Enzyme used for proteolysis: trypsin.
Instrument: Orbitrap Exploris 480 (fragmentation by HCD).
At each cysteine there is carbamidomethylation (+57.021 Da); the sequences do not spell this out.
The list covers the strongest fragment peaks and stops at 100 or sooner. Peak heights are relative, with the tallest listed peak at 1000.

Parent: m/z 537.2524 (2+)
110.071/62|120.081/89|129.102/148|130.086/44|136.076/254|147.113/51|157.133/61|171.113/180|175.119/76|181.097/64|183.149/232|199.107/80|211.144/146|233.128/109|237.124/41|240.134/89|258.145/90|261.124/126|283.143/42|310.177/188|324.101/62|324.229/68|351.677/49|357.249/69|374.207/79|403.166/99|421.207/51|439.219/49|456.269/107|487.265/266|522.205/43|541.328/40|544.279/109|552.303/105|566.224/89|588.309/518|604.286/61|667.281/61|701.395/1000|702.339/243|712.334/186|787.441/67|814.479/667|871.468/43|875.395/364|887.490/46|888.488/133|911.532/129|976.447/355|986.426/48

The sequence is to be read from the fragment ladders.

Since the precursor at m/z 537.2524 has charge 2+, its neutral mass is 1072.490 Da.

Start at 19.018 (water plus a proton) and follow the y series from the C-terminus:
y1 147.113: +128.095 = K
y2 310.177: +163.064 = Y
y3 439.219: +129.042 = E
y4 552.303: +113.084 = L/I
y5 712.334: +160.031 = C(+57.02)
y6 875.395: +163.061 = Y
y7 976.447: +101.052 = T
From the last y ion to the whole peptide (MH+): 97.05 = P

b ladder, read from the N-terminal end, beginning with a proton (1.007):
b2 199.107: +198.100 = a gap, perhaps P + T
b4 522.205: +323.098 = a gap, perhaps C(+57.02) + Y

The peptide that matches is PTYCLEYK, with a calculated mass of 1072.490 Da. These steps cannot tell L from I.

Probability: 0.99
Fragment matches: y(1) 147.11, y(2) 310.18, y(3) 439.22, y(4) 552.30, y(5) 712.33, y(6) 875.40, y(7) 976.45, b(2) 199.11, b(4) 522.21, y(1)-H2O 129.10, y(1)-NH3 130.09, y(3)-H2O 421.21, b(2)-H2O 181.10, a(2) 171.11, int(CLE) 403.17, Y immonium 136.08